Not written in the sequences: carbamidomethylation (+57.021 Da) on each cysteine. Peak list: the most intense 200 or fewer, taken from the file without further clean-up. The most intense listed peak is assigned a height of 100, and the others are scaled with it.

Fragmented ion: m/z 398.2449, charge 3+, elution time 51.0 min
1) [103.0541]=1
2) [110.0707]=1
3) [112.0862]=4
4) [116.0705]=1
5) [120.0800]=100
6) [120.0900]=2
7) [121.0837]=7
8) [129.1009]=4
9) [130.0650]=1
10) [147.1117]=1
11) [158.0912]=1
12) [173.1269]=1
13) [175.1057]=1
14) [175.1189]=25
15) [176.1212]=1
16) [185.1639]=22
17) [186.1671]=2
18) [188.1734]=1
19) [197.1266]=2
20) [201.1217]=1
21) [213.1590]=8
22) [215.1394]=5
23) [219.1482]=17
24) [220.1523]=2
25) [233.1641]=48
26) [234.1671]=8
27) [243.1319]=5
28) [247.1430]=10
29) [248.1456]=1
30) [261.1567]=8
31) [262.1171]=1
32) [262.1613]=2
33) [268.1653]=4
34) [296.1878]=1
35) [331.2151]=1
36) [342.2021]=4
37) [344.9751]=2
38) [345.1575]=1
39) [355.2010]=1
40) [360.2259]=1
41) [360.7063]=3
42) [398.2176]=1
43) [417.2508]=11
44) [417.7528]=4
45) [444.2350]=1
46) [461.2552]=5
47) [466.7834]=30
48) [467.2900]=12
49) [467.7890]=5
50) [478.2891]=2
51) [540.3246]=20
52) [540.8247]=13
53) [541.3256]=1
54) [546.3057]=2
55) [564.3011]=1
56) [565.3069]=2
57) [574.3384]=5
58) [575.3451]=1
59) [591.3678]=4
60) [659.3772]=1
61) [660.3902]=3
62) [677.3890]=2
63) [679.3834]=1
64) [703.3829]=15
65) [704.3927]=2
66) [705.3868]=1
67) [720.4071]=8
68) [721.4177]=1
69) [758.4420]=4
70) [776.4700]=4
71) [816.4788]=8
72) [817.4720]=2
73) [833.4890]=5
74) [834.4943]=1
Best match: LFVIEIFRR (secure)
Formula: C58H93N15O12
Precursor error: +0.0 ppm
Share of listed intensity explained: 86%
Bond coverage: 8 of 8
Observed mass: 1191.713 Da
Residues whose order the peaks leave open: none
Peak annotations:
175.1189 y1
331.2151 y2
478.2891 y3
591.3678 y4
296.1878 y4²⁺
720.4071 y5
360.7063 y5²⁺
833.4890 y6
417.2508 y6²⁺
466.7834 y7²⁺
540.3246 y8²⁺
261.1567 b2
360.2259 b3
158.0912 y1-NH3
461.2552 y3-NH3
574.3384 y4-NH3
703.3829 y5-NH3
816.4788 y6-NH3
233.1641 a2
185.1639 int. VI-CO
213.1590 int. VI
215.1394 int. IE-CO
219.1482 int. FV-CO
243.1319 int. IE
247.1430 int. FV
342.2021 int. VIE
112.0862 Imm-R-NH3
120.0800 Imm-F
121.0837 Imm-F M+1
176.1212 y1 M+1
186.1671 int. VI-CO M+1
220.1523 int. FV-CO M+1
234.1671 a2 M+1
248.1456 int. FV M+1
262.1613 b2 M+1
417.7528 y6²⁺ M+1
540.8247 y8²⁺ M+1
541.3256 y8²⁺ M+2
575.3451 y4-NH3 M+1
704.3927 y5-NH3 M+1
834.4943 y6 M+1

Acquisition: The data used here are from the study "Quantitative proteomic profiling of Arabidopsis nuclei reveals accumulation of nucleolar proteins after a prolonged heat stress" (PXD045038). Sample: Arabidopsis thaliana. The study asks how heat stress changes the nuclear proteome of Arabidopsis seedlings. Nuclei were isolated from 15-day-old Col-0 seedlings at 22 °C, after 37 °C for 4 h or 24 h, and after 24 h recovery at 22 °C, with three biological replicates each, and analysed by label-free quantification. Conditions of this sample: strain: Col-0; material: seedling nuclei; time: 15-day-old seedlings; medium: MS medium with 1% sucrose; extract: nuclear protein extract. For digestion, trypsin was used. Instrument = Q Exactive Plus.